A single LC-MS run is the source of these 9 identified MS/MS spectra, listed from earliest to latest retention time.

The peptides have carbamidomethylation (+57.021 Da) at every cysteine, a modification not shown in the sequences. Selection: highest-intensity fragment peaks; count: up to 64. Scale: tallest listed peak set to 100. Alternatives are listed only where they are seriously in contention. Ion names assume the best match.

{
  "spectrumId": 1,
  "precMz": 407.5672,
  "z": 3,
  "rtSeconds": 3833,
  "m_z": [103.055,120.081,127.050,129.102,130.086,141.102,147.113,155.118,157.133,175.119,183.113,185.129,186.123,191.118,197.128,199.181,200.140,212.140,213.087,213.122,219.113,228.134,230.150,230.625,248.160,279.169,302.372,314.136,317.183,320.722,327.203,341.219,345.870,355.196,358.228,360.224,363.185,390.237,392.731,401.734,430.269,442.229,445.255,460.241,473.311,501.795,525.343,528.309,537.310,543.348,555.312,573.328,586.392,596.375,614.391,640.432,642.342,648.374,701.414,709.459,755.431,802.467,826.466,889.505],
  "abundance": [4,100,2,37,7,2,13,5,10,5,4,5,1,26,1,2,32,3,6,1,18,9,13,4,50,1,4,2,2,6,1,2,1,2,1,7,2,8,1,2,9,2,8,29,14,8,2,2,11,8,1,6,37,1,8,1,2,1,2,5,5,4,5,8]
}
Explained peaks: 120.081 (F immonium) | 129.102 (y1-H2O) | 130.086 (y1-NH3) | 147.113 (y1) | 157.133 (internal AL-CO) | 185.129 (internal AL) | 191.118 (a2) | 213.087 (internal PD) | 219.113 (b2) | 230.150 (y2-H2O) | 230.625 (y4++) | 248.160 (y2) | 314.136 (internal PDT) | 317.183 (internal STK) | 363.185 (y3) | 392.731 (y7-H2O++) | 401.734 (y7++) | 430.269 (internal LSTK) | 442.229 (y4-H2O) | 445.255 (y8++) | 460.241 (y4) | 501.795 (y9++) | 528.309 (y10-H2O++) | 537.310 (y10++) | 555.312 (y5-H2O) | 573.328 (y5) | 648.374 (b6) | 701.414 (y6) | 802.467 (y7) | 889.505 (y8)
ID: FALSTKIPDTK, probability 99%

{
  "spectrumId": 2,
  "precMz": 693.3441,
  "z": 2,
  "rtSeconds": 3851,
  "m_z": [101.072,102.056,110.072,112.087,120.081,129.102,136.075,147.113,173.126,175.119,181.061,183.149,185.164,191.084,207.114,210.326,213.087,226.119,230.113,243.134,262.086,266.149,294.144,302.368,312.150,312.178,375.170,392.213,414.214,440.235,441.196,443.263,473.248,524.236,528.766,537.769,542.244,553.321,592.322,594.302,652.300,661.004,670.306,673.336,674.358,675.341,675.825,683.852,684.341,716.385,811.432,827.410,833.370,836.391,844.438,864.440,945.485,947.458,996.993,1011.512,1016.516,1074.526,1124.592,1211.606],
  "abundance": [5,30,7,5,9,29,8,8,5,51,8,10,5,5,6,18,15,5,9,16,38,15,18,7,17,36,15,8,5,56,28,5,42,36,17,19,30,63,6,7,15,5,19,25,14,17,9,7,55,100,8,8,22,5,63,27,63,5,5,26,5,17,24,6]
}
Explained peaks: 101.072 (Q immonium) | 102.056 (E immonium) | 110.072 (H immonium) | 112.087 (R-NH3 immonium) | 136.075 (Y immonium) | 175.119 (y1) | 181.061 (b2-H2O) | 230.113 (internal TQ) | 243.134 (internal LE) | 294.144 (b3-H2O) | 312.150 (b3) | 312.178 (y2) | 414.214 (y6-NH3++) | 440.235 (y3) | 441.196 (b4) | 473.248 (y7++) | 524.236 (b5-H2O) | 528.766 (y8-H2O++) | 537.769 (y8++) | 542.244 (b5) | 553.321 (y4) | 594.302 (y9++) | 652.300 (b6-H2O) | 670.306 (b6) | 684.341 (precursor-H2O++) | 716.385 (y5) | 827.410 (y6-NH3) | 833.370 (b7) | 844.438 (y6) | 945.485 (y7) | 1074.526 (b9)
ID: [Gln->pyro-Glu]-QSLETQYLQHR, probability 99%

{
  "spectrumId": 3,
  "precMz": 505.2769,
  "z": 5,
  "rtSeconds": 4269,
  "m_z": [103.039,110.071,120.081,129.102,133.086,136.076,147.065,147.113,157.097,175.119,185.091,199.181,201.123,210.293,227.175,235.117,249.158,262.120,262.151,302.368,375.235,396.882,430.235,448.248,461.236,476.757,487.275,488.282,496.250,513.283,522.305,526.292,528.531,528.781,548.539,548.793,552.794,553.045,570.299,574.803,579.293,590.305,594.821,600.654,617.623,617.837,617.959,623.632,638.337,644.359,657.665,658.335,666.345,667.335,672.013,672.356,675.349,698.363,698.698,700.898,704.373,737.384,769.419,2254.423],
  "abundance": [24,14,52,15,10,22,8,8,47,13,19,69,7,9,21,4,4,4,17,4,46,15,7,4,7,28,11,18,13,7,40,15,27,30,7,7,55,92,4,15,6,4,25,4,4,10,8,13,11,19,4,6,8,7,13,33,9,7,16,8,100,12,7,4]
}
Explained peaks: 110.071 (H immonium) | 120.081 (F immonium) | 175.119 (y1) | 199.181 (a2) | 227.175 (b2) | 396.882 (y12+++) | 448.248 (y9++) | 476.757 (y10++) | 487.275 (internal HLVH) | 513.283 (y15+++) | 526.292 (y11++) | 594.821 (y12++) | 617.837 (b11++) | 638.337 (y18+++) | 644.359 (y13++) | 672.013 (y19+++) | 700.898 (y14++) | 704.373 (y20+++) | 769.419 (y15++)
ID: LISPPTNFNHLVHVGPANGRPGAR via the M+1 peak, probability 90%

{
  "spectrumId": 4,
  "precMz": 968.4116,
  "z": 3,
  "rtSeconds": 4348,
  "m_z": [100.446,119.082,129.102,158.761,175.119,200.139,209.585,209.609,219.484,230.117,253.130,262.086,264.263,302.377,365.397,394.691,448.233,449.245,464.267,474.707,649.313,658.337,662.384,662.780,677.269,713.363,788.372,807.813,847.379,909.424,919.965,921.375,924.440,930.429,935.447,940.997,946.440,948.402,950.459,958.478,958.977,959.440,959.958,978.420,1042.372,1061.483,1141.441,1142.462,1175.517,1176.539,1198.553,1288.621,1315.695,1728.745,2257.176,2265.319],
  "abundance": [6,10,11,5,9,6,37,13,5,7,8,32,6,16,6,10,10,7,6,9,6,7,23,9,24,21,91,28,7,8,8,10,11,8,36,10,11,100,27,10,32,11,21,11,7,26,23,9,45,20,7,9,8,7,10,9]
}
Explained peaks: 175.119 (y1) | 262.086 (b2) | 394.691 (y6++) | 448.233 (y3) | 474.707 (y7++) | 677.269 (b12-H2O++) | 788.372 (y6) | 807.813 (b14++) | 921.375 (b16++) | 948.402 (y7) | 1042.372 (b9) | 1061.483 (y8) | 1141.441 (b10) | 1288.621 (y10)
ID: TCPDGHCDVVETQDINICPQDCLR via the M+1 peak, probability 90%

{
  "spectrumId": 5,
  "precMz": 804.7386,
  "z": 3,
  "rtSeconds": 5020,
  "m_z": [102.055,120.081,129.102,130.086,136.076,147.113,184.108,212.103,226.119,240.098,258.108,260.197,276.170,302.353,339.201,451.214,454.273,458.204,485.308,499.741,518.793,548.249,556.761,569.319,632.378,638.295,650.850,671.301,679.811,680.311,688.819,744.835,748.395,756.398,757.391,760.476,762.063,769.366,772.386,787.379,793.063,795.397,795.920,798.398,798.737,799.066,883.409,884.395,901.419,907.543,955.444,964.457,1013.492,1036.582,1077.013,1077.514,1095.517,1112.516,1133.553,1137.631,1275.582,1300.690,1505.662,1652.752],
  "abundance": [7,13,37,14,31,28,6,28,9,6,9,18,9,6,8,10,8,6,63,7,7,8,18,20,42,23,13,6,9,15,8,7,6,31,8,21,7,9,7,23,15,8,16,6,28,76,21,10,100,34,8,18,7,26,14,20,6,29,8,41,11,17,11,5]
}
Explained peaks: 102.055 (a1) | 120.081 (F immonium) | 129.102 (y1-H2O) | 130.086 (y1-NH3) | 136.076 (Y immonium) | 147.113 (y1) | 184.108 (internal NP-CO) | 212.103 (internal NP) | 226.119 (internal PQ) | 240.098 (b2-H2O) | 258.108 (b2) | 260.197 (y2) | 276.170 (internal FK) | 339.201 (internal PQI) | 451.214 (b7++) | 454.273 (y7++) | 485.308 (y4) | 499.741 (b8++) | 518.793 (y8++) | 548.249 (b9-NH3++) | 556.761 (b9++) | 569.319 (y9++) | 632.378 (y5) | 638.295 (b10++) | 650.850 (y10++) | 679.811 (b11-H2O++) | 680.311 (b11-NH3++) | 688.819 (b11++) | 756.398 (y12++) | 760.476 (y6) | 769.366 (b6-H2O) | 787.379 (b6) | 798.737 (precursor-H2O+++) | 799.066 (precursor-NH3+++) | 883.409 (b7-H2O) | 884.395 (b7-NH3) | 901.419 (b7) | 907.543 (y7) | 955.444 (b15-H2O++) | 964.457 (b15++) | 1036.582 (y8) | 1077.013 (b17++) | 1077.514 (b17++ 13C) | 1112.516 (b9) | 1133.553 (b18++) | 1137.631 (y9) | 1275.582 (b10) | 1300.690 (y10) | 1505.662 (b12) | 1652.752 (b13)
ID: EQIREMNPNYTEFKFPQIK, probability 99%

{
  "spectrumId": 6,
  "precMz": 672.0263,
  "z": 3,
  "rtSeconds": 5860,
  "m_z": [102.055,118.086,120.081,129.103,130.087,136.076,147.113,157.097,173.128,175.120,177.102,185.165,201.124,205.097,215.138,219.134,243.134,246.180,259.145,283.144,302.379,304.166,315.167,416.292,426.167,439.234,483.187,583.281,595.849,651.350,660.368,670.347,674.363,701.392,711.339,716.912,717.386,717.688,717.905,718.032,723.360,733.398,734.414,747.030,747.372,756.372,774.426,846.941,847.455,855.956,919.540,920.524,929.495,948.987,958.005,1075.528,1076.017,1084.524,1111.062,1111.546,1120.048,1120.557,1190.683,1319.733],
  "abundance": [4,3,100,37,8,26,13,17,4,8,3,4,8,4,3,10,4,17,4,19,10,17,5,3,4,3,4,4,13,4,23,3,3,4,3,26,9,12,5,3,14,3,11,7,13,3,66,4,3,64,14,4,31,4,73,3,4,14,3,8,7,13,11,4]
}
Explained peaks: 102.055 (E immonium) | 120.081 (F immonium) | 129.103 (a2) | 130.087 (y1-NH3) | 136.076 (Y immonium) | 147.113 (y1) | 157.097 (b2) | 173.128 (y3++) | 177.102 (internal GF-CO) | 205.097 (internal GF) | 215.138 (internal TL) | 243.134 (internal IE) | 246.180 (y2) | 304.166 (b3) | 416.292 (y4) | 426.167 (internal FYD) | 483.187 (internal GFYD) | 595.849 (y12++) | 660.368 (y13++) | 716.912 (y14++) | 734.414 (y7) | 774.426 (y15++) | 855.956 (y16++) | 919.540 (y9) | 929.495 (y17++) | 958.005 (y18++) | 1190.683 (y12) | 1319.733 (y13)
ID: VGFYDIEGTLGKGNFAVVK, probability 99%

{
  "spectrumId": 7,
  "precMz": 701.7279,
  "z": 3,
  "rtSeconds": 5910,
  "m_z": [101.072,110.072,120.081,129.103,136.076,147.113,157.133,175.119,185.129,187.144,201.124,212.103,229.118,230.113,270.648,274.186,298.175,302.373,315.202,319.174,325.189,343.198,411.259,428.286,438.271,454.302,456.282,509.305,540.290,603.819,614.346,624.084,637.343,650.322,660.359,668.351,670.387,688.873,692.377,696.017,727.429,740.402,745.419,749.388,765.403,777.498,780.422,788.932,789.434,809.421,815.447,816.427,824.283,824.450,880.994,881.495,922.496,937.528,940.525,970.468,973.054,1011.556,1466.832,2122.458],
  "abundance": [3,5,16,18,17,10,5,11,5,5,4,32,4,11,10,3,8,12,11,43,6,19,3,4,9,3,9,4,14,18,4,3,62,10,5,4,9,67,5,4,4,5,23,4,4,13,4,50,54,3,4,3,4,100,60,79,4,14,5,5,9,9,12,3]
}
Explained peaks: 101.072 (Q immonium) | 157.133 (internal AL-CO) | 175.119 (y1) | 185.129 (internal AL) | 201.124 (internal SL) | 212.103 (b3-H2O) | 229.118 (internal DL) | 230.113 (b3) | 270.648 (y6++) | 315.202 (a4) | 319.174 (y7++) | 325.189 (b4-H2O) | 343.198 (b4) | 428.286 (a5) | 438.271 (b5-H2O) | 456.282 (b5) | 509.305 (b6-H2O) | 540.290 (y6) | 603.819 (y12++) | 614.346 (b7) | 637.343 (y7) | 660.359 (y13++) | 688.873 (y14++) | 727.429 (b8) | 745.419 (y15++) | 765.403 (y8) | 780.422 (y16-NH3++) | 788.932 (y16++) | 789.434 (y16++ 13C) | 815.447 (y17-H2O++) | 824.450 (y17++) | 880.994 (y18++) | 881.495 (y18++ 13C) | 937.528 (y19++) | 973.054 (y20++) | 1466.832 (b15)
ID: GTALLASLGLGRDLQPPGGPGR, probability 99%

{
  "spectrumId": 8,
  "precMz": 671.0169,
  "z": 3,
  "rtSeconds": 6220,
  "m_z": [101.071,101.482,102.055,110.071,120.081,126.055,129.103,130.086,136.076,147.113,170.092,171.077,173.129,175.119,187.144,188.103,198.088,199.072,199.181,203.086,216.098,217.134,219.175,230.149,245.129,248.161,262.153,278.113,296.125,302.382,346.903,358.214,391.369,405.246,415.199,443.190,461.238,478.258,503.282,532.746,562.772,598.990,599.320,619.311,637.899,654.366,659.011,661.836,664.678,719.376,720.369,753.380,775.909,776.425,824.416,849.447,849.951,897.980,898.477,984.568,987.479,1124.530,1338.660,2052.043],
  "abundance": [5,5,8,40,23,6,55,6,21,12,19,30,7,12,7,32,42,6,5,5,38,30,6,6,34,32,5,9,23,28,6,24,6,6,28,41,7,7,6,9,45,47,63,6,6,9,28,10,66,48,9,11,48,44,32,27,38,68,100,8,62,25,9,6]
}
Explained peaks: 101.071 (a1) | 102.055 (E immonium) | 110.071 (H immonium) | 120.081 (F immonium) | 129.103 (y1-H2O) | 130.086 (y1-NH3) | 136.076 (Y immonium) | 147.113 (y1) | 188.103 (a2) | 198.088 (b2-H2O) | 199.072 (b2-NH3) | 216.098 (b2) | 217.134 (internal PF-CO) | 230.149 (y2-H2O) | 245.129 (internal PF) | 248.161 (y2) | 296.125 (b3-NH3) | 358.214 (internal PFL) | 443.190 (b4-NH3) | 478.258 (y4) | 503.282 (b9-H2O++) | 562.772 (y9++) | 598.990 (y15+++) | 599.320 (y15+++ 13C) | 619.311 (y10++) | 654.366 (b6-H2O) | 664.678 (precursor-H2O+++) | 719.376 (y12++) | 753.380 (y6) | 775.909 (y13++) | 824.416 (y7) | 849.447 (y14++) | 849.951 (y14++ 13C) | 897.980 (y15++) | 898.477 (y15++ 13C) | 987.479 (y8) | 1124.530 (y9) | 1338.660 (y11)
ID: QSPFLVTLHYAFQTETK via the M+1 peak, probability 90%

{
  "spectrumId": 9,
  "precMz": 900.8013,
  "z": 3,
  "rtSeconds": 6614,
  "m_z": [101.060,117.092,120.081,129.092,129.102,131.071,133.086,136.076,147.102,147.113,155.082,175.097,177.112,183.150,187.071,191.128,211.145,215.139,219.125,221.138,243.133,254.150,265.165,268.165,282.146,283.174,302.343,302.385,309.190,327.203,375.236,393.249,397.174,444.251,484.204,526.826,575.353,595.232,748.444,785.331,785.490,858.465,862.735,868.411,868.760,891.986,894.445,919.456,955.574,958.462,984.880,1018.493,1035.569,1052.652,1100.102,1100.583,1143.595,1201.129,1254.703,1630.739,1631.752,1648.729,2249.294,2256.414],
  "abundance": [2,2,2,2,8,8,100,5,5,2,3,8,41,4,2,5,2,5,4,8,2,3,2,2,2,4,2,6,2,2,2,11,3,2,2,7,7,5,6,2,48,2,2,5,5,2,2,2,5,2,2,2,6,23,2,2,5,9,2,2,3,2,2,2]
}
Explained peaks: 120.081 (F immonium) | 187.071 (b2) | 268.165 (internal PGI) | 282.146 (b3-H2O) | 375.236 (y3) | 393.249 (y7++) | 397.174 (b4-H2O) | 484.204 (b5-H2O) | 526.826 (y10++) | 575.353 (y5) | 748.444 (y14++) | 785.490 (y7) | 955.574 (y18++) | 958.462 (b18++) | 1035.569 (y19++) | 1052.652 (y10) | 1100.102 (y20++) | 1143.595 (y21++) | 1201.129 (y22++) | 1254.703 (y12) | 1630.739 (b15-H2O) | 1631.752 (b15-NH3) | 1648.729 (b15)
ID: EGIDSECGPFIKLSDPGIPITVLSR, probability 99%

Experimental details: Origin (species): Homo sapiens. Conditions of this sample: material: cultured breast cancer cells. Proteins were digested with trypsin. The fragmentation method was HCD.